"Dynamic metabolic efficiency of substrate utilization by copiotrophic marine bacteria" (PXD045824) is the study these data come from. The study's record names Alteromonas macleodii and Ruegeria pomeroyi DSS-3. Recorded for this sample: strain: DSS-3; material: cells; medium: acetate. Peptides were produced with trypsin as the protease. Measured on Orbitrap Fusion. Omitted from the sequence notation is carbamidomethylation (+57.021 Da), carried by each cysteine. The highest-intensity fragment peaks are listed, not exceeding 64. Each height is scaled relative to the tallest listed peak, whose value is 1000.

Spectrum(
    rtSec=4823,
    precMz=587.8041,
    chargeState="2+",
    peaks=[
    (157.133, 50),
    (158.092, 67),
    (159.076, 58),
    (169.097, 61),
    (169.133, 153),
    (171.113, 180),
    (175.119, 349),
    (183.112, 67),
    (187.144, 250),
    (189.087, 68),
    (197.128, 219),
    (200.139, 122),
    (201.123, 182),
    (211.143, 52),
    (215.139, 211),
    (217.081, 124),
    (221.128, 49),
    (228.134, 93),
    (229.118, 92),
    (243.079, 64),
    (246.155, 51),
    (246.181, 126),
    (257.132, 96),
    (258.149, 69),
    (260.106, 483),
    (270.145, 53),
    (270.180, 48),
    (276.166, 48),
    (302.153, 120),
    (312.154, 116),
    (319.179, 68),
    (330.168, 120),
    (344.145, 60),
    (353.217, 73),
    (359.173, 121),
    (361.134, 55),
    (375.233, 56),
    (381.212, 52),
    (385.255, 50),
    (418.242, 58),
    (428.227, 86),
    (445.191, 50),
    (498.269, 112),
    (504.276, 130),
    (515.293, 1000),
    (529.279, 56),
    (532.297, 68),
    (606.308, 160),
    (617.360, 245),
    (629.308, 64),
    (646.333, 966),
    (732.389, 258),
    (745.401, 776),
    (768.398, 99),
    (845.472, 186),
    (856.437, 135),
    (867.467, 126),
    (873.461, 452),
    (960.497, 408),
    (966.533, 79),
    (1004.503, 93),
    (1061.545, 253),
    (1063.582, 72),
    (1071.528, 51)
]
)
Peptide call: GLMQVMPATAR
Assignment confidence: 0.99
Formula: C49H87N15O14S2 | Calculated monoisotopic mass: 1173.5998 Da | Error: -5.3 ppm | Matched intensity: 54% | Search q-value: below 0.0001 | From protein: Transglycosylase, Slt family (SPO3555, Q5LMK8) | Organism: Ruegeria pomeroyi | Order not fixed by the main ion series: G1-L2, A8-T9
Annotated peaks: [(515.293, "y5"), (646.333, "y6"), (745.401, "y7"), (260.106, "MQ internal"), (873.461, "y8"), (175.119, "y1"), (171.113, "b2"), (856.437, "y8-NH3"), (200.139, "QV-CO internal"), (359.173, "MQV internal"), (302.153, "b3"), (498.269, "y5-NH3"), (228.134, "QV internal"), (1004.503, "y9"), (428.227, "y8-H2O 2+"), (258.149, "y5 2+"), (158.092, "y1-NH3"), (629.308, "y6-NH3"), (169.097, "PA internal"), (418.242, "y4"), (529.279, "b5"), (270.145, "PAT internal"), (246.155, "y2")]